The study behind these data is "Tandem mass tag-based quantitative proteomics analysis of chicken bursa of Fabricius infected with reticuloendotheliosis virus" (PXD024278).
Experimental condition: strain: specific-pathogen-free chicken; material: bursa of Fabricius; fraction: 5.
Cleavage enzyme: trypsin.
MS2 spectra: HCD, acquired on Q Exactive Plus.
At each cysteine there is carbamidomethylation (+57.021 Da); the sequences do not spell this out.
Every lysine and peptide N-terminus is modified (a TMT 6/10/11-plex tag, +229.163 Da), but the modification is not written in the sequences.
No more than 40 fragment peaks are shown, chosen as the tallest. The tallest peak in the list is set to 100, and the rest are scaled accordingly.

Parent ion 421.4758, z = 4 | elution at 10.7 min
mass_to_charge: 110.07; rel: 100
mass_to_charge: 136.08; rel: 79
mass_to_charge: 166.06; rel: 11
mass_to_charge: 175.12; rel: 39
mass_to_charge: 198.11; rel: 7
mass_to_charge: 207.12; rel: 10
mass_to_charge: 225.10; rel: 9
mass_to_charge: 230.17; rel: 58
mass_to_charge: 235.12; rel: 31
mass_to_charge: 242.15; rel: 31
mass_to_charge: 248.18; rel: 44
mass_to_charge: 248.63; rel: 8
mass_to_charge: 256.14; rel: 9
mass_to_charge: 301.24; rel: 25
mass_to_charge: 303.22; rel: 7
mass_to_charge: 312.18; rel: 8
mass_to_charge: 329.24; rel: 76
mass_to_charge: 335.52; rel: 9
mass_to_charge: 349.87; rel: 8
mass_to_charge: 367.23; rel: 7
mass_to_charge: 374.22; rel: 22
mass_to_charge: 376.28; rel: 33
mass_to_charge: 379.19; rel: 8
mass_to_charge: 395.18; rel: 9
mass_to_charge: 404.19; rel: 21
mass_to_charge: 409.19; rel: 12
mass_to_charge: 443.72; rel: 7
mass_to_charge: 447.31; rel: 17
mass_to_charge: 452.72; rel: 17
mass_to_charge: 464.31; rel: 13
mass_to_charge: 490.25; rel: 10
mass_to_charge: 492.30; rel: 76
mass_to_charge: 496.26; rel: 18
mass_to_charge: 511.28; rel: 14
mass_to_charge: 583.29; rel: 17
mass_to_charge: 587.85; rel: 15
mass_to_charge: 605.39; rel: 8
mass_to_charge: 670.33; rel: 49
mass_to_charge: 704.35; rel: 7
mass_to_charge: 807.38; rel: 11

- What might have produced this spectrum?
  VYISSPHSSPSHR (99%)

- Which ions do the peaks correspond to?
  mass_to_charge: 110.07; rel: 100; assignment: Imm-H
mass_to_charge: 136.08; rel: 79; assignment: Imm-Y
mass_to_charge: 166.06; rel: 11; assignment: ?
mass_to_charge: 175.12; rel: 39; assignment: y1
mass_to_charge: 198.11; rel: 7; assignment: ?
mass_to_charge: 207.12; rel: 10; assignment: int PH-CO
mass_to_charge: 225.10; rel: 9; assignment: int HS
mass_to_charge: 230.17; rel: 58; assignment: whole tag
mass_to_charge: 235.12; rel: 31; assignment: int PH
mass_to_charge: 242.15; rel: 31; assignment: ?
mass_to_charge: 248.18; rel: 44; assignment: ?
mass_to_charge: 248.63; rel: 8; assignment: y4 2+
mass_to_charge: 256.14; rel: 9; assignment: ?
mass_to_charge: 301.24; rel: 25; assignment: a1
mass_to_charge: 303.22; rel: 7; assignment: ?
mass_to_charge: 312.18; rel: 8; assignment: y2
mass_to_charge: 329.24; rel: 76; assignment: b1
mass_to_charge: 335.52; rel: 9; assignment: ?
mass_to_charge: 349.87; rel: 8; assignment: ?
mass_to_charge: 367.23; rel: 7; assignment: ?
mass_to_charge: 374.22; rel: 22; assignment: ?
mass_to_charge: 376.28; rel: 33; assignment: ?
mass_to_charge: 379.19; rel: 8; assignment: ?
mass_to_charge: 395.18; rel: 9; assignment: ?
mass_to_charge: 404.19; rel: 21; assignment: y7 2+
mass_to_charge: 409.19; rel: 12; assignment: ?
mass_to_charge: 443.72; rel: 7; assignment: y8-H2O 2+
mass_to_charge: 447.31; rel: 17; assignment: ?
mass_to_charge: 452.72; rel: 17; assignment: y8 2+
mass_to_charge: 464.31; rel: 13; assignment: a2
mass_to_charge: 490.25; rel: 10; assignment: ?
mass_to_charge: 492.30; rel: 76; assignment: b2
mass_to_charge: 496.26; rel: 18; assignment: y4
mass_to_charge: 511.28; rel: 14; assignment: ?
mass_to_charge: 583.29; rel: 17; assignment: y5
mass_to_charge: 587.85; rel: 15; assignment: ?
mass_to_charge: 605.39; rel: 8; assignment: b3
mass_to_charge: 670.33; rel: 49; assignment: y6
mass_to_charge: 704.35; rel: 7; assignment: ?
mass_to_charge: 807.38; rel: 11; assignment: y7

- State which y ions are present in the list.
  y1, y2, y4, y5, y6, y7 and y8.